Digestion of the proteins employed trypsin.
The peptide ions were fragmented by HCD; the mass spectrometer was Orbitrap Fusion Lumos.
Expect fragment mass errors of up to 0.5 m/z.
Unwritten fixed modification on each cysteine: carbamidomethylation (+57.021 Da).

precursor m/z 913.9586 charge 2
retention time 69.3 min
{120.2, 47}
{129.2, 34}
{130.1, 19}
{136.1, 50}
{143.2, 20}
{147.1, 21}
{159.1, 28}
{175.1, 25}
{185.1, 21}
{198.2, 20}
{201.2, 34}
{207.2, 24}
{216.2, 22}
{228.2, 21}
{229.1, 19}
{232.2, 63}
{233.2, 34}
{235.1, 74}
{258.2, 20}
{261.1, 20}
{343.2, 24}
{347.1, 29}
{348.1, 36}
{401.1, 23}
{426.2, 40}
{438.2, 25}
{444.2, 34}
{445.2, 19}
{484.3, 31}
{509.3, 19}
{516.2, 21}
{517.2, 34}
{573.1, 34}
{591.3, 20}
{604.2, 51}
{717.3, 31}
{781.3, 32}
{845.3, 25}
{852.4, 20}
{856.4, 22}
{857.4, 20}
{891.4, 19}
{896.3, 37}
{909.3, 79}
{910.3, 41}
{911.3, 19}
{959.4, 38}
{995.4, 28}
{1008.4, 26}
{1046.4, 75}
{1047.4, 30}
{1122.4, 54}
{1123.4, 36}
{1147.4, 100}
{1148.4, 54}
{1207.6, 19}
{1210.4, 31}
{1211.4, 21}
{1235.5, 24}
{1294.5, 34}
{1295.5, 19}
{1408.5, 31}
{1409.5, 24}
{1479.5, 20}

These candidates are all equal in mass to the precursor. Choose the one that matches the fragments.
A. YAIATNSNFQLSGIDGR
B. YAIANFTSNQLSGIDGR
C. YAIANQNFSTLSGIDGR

Option: B; peptide: YAIANFTSNQLSGIDGR.

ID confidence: 0.99
Fragment ions:
y11 1147.4
y10 1046.4
b2 235.1
y2 232.2
y11 iso1 1148.4
y6 604.2
imm F 120.2
y9 959.4
b3 348.1
y12 1294.5
y5 517.2
b7 781.3
y7 717.3
y13 1408.5
y10 iso1 1047.4
y3 347.1
y8 845.3
y1 175.1
a2 207.2
y13 iso1 1409.5
b4-18 401.1
b5-17 516.2
y14 1479.5
y12 iso1 1295.5